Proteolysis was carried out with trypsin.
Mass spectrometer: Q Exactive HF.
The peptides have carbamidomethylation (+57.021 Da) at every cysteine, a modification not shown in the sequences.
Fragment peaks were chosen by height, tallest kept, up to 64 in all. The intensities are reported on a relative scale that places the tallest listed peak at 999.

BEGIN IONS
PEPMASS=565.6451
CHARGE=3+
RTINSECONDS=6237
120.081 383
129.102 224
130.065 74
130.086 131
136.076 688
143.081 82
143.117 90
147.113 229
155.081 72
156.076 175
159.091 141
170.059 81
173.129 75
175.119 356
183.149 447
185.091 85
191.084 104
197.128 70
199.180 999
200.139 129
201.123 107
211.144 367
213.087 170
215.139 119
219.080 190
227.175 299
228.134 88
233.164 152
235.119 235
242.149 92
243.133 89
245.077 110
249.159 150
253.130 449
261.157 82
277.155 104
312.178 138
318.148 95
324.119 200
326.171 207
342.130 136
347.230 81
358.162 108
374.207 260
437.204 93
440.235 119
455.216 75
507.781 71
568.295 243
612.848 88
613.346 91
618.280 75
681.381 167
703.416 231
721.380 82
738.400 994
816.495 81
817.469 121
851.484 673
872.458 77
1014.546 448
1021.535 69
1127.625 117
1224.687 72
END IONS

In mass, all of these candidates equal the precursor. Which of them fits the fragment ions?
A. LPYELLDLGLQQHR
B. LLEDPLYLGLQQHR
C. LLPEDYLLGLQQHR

LLEDPLYLGLQQHR (B). Counting the matched b and y ions gives 11 for A, 13 for B and 10 for C.

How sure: secure
Ion assignments:
* 136.076 = imm. Y
* 175.119 = y1
* 183.149 = int. PL-CO
* 185.091 = int. DP-CO
* 199.180 = a2
* 211.144 = int. PL
* 213.087 = int. DP
* 215.139 = int. LE-CO
* 227.175 = b2
* 242.149 = int. LQ
* 243.133 = int. LE
* 245.077 = int. ED
* 249.159 = int. LY-CO
* 277.155 = int. LY
* 312.178 = y2
* 324.119 = int. EDP-H2O
* 326.171 = int. DPL
* 342.130 = int. EDP
* 358.162 = int. LED
* 374.207 = int. PLY
* 440.235 = y3
* 455.216 = int. LEDP
* 507.781 = y8++
* 568.295 = b5
* 612.848 = y10++
* 613.346 = y10++ isotope
* 681.381 = b6
* 721.380 = y6-NH3
* 738.400 = y6
* 851.484 = y7
* 1014.546 = b9
* 1127.625 = b10
* 1224.687 = y10